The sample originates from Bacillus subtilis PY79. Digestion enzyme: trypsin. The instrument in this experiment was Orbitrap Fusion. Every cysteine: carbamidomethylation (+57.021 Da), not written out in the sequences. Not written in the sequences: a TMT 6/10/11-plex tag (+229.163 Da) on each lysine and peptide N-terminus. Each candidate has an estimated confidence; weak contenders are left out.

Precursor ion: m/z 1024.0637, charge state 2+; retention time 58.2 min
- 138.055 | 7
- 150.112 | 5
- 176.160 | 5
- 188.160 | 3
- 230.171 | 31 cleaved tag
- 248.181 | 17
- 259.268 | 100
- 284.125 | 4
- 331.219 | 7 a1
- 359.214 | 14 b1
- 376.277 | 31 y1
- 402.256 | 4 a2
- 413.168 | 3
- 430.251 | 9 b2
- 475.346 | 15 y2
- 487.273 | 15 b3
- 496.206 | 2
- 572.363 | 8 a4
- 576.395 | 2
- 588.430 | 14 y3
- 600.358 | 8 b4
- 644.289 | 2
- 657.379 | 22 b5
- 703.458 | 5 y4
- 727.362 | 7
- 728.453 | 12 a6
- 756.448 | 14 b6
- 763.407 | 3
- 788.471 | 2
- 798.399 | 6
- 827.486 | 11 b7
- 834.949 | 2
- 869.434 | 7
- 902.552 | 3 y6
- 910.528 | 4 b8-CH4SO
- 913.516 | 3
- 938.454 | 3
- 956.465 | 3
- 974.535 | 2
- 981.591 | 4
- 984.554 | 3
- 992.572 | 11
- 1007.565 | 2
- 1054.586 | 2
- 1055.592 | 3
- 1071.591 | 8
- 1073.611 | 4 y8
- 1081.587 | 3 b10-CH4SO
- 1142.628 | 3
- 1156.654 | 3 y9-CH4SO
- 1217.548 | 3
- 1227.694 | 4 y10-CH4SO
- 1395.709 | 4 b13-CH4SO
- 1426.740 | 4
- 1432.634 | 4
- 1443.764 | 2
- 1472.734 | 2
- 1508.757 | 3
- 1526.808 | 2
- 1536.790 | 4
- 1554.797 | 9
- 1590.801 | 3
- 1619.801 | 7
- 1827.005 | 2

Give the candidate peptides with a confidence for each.
EAGLGVAM[Oxidation]GNAQDIVK
Estimated probability: 0.99
Close rivals: n/a

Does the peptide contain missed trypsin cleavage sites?
Zero.

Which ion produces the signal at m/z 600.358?
The ion at m/z 600.358 is b4, corresponding to the first 4 residues (EAGL), charge 1+.

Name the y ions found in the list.
y1, y2, y3, y4, y6 and y8.

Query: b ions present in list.
b1, b2, b3, b4, b5, b6 and b7.